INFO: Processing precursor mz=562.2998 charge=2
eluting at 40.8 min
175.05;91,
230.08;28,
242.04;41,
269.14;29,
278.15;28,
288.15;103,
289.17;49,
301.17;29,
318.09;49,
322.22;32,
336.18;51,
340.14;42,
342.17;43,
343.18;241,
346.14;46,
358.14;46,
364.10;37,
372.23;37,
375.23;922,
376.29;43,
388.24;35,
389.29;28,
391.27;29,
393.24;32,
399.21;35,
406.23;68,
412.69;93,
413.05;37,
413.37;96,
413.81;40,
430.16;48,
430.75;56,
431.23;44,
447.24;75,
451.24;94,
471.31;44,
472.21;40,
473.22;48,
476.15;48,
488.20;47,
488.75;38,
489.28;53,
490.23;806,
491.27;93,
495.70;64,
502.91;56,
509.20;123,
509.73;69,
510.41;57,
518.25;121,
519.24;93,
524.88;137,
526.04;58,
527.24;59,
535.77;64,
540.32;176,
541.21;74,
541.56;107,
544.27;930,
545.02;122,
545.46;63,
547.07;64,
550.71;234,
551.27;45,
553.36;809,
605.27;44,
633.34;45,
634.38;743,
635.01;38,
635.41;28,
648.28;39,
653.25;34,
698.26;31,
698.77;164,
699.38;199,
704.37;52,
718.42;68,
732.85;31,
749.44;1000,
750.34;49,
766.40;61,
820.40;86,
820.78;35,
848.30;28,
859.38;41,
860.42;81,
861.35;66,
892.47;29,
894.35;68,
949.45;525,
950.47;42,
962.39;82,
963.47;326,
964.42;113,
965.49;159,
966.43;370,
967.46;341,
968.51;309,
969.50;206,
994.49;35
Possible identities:
1. [TMTpro]-TLDDAER: 99%
Modified residues: a TMTpro tag on the N-terminus; Molecular formula: C40[13C]7H79N11[15N]2O18; Theoretical neutral mass: 1122.5842 Da; Mass error: +0.8 ppm; Explained intensity: 41%; Backbone bonds with an ion: 6 of 6; Order not fixed by the main ion series: none
Peak identities:
175.05 → y1
358.14 → y3-NH3
375.23 → y3
376.29 → y3 isotope
406.23 → b1
473.22 → y4-NH3
490.23 → y4
553.36 → parent-H2O++
605.27 → y5
634.38 → b3
718.42 → y6
749.44 → b4
750.34 → b4 isotope
820.40 → b5
949.45 → b6
950.47 → b6 isotope

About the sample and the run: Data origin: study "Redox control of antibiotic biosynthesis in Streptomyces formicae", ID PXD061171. Sample organism: Streptomyces formicae. For digestion, trypsin was used. The instrument was Orbitrap Eclipse, and the fragmentation method was CID. Expect fragment mass errors of up to 0.5 m/z.